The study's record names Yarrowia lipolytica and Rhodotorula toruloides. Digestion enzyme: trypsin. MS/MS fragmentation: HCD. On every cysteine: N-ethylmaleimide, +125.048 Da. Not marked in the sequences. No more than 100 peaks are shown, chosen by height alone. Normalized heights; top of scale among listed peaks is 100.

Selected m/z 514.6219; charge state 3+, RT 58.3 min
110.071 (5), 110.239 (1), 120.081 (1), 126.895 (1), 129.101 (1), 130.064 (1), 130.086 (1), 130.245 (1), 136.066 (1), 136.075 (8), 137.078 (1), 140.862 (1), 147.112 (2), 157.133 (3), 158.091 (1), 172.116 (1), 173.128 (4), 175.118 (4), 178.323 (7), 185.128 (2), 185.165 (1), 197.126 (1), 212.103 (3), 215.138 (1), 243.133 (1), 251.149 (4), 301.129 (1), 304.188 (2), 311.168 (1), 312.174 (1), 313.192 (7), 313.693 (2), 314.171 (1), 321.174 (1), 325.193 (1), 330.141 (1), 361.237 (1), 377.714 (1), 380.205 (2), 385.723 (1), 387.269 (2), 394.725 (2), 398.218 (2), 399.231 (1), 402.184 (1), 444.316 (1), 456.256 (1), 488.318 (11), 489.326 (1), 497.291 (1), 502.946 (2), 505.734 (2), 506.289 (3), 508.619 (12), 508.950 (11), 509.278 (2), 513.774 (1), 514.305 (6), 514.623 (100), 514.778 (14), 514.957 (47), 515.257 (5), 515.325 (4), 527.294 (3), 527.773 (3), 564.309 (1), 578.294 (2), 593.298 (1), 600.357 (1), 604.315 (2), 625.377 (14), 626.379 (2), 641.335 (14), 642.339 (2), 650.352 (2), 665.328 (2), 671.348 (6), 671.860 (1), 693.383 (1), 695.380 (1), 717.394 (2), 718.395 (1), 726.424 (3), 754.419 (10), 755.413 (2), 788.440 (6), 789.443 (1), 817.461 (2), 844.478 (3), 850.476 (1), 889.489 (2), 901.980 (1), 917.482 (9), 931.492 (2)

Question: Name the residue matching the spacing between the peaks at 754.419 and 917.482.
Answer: It works out to 163.063, which fits tyrosine (Y) (residue mass 163.063).

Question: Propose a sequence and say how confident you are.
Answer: RGELANLYHTIVR [99%]

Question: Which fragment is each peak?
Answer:
ion	m/z
precursor^3	514.623
precursor^3 13C	514.957
y5	625.377
b6	641.335
precursor-18^3	508.619
y4	488.318
precursor-18^3 13C	508.950
b7	754.419
b8	917.482
imm Y	136.075
y5^2	313.192
y6	788.440
imm H	110.071
int(LYHT)	515.257
y1	175.118
b9^2	527.773
b5	527.294
a7	726.424
int(LA-28)	157.133
b6 13C	642.339
b10^2	578.294
y3	387.269
y6^2	394.725
y5^2 13C	313.693
y5-18^2	304.188
y5 13C	626.379
a8	889.489
int(LA)	185.128
b5-18	509.278
b4	456.256
int(EL)	243.133
int(YH)	301.129
b6^2	321.174
int(ELA)	314.171
y6 13C	789.443
b7^2	377.714
int(TI)	215.138
y12^2	693.383
imm Y 13C	137.078
int(TI-18)	197.126
y4 13C	489.326
y1-17	158.091

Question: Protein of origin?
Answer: Mitochondrial Rho GTPase 1 (FGENESH: predicted gene_14.14, A0A0K3CNN4, Rhodotorula toruloides), residues 662 to 674.

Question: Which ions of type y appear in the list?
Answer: y1, y3, y4, y5, y6 and y12.

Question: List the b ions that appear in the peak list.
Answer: b4, b5, b6, b7, b8, b9 and b10.

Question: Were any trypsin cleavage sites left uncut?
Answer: 1, after R1.